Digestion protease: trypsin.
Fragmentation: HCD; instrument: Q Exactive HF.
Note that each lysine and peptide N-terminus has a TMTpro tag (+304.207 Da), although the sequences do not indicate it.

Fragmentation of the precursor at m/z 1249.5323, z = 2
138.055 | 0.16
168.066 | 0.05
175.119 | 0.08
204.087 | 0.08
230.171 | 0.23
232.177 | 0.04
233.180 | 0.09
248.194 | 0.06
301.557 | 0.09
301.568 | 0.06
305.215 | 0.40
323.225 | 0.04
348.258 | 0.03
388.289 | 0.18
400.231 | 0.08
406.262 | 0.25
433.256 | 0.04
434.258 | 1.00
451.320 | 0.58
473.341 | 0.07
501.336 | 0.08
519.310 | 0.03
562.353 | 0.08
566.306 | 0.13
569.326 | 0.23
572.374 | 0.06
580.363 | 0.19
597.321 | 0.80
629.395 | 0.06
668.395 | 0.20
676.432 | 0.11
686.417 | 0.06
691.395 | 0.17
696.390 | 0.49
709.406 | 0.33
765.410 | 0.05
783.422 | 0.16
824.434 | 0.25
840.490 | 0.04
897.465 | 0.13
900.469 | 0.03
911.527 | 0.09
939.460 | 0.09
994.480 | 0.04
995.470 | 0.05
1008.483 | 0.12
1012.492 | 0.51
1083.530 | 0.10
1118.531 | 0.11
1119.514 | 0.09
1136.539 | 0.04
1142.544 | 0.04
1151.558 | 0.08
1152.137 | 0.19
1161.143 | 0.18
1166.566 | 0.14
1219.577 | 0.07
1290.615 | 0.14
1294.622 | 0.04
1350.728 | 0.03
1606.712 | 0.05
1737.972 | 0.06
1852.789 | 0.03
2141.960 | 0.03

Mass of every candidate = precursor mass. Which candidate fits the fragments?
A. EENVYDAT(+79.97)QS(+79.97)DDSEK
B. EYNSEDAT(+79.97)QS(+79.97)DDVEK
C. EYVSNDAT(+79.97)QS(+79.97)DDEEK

EYVSNDAT(+79.97)QS(+79.97)DDEEK, candidate C. Series b and y, matched ions: 5 for A, 4 for B and 12 for C.

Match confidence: 99%
Annotation: 451.320 is y1, 580.363 is y2, 709.406 is y3, 824.434 is y4, 939.460 is y5, 434.258 is b1, 597.321 is b2, 696.390 is b3, 783.422 is b4, 897.465 is b5, 1012.492 is b6, 1083.530 is b7, 562.353 is y2-H2O, 691.395 is y3-H2O, 1008.483 is y6-H3PO4, 1136.539 is y7-H3PO4, 765.410 is b4-H2O, 994.480 is b6-H2O, 995.470 is b6-NH3, 1166.566 is b8-H3PO4, 1294.622 is b9-H3PO4, 406.262 is a1, 569.326 is a2, 668.395 is a3, 305.215 is whole tag